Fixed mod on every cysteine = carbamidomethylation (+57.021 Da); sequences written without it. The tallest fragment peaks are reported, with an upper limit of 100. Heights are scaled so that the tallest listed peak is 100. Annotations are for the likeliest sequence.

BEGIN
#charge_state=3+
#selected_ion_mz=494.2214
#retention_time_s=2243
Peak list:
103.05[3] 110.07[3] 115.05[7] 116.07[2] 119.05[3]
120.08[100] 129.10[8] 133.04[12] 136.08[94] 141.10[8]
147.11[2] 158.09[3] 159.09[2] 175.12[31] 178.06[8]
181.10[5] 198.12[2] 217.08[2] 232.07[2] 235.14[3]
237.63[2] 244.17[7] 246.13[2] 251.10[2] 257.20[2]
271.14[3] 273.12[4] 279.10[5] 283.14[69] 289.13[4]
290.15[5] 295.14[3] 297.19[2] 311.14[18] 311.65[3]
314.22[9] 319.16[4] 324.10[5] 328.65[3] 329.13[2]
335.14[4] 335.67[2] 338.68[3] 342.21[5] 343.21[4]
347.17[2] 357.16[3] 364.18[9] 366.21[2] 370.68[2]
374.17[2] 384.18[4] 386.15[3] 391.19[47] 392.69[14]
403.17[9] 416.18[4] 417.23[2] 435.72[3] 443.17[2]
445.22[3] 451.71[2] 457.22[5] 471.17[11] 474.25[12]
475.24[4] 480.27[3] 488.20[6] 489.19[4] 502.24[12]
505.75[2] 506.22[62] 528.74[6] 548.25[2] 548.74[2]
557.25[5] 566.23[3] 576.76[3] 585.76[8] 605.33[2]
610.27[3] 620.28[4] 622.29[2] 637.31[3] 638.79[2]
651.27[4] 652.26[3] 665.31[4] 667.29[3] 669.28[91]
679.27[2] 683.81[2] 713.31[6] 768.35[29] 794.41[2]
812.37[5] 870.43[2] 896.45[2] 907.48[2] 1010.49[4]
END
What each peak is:
120.08  immonium F
136.08  immonium Y
669.28  y(5)
283.14  a(2)
506.22  y(4)
391.19  y(3)
175.12  y(1)
768.35  y(6)
311.14  b(2)
133.04  immonium C(cam)
502.24  int CK[+114.0429]V
471.17  b(3)
403.17  int CK[+114.0429]
314.22  int K[+114.0429]V-28
585.76  y(8)^2
713.31  b(4)
324.10  int YC
342.21  int K[+114.0429]V
290.15  y(2)
812.37  b(5)
279.10  int YD
651.27  y(5)-18
335.14  y(5)^2
665.31  int YCK[+114.0429]V
1010.49  y(7)
273.12  y(2)-17
489.19  y(4)-17
576.76  y(8)-18^2
357.16  b(4)^2
652.26  y(5)-17
566.23  int YCK[+114.0429]
667.29  y(9)^2
158.09  y(1)-17
217.08  int DT
374.17  y(3)-17
443.17  a(3)
251.10  int YD-28
505.75  y(7)^2
First choice: FYCK[+114.0429]VYDTDR
Match probability: 99%
Mods: a diglycine remnant of ubiquitin on K4; Molecular formula: C65H93N17O21S; Theoretical neutral mass: 1479.6453 Da; Mass error: -2.0 ppm; Explained intensity: 75%; Cleavages seen: 9 of 9; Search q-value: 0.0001; Species: Mus musculus; Precursor neutral mass: 1479.642 Da

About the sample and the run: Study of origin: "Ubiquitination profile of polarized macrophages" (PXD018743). The analysed material came from Mus musculus. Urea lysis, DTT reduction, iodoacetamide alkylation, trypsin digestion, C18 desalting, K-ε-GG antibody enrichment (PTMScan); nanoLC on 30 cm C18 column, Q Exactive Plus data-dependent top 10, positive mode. Recorded for this sample: material: macrophages; treatment: lipopolysaccharide; extract: K-ε-GG ubiquitin remnant peptide enrichment. The protease used was trypsin. Peptides were fragmented with HCD.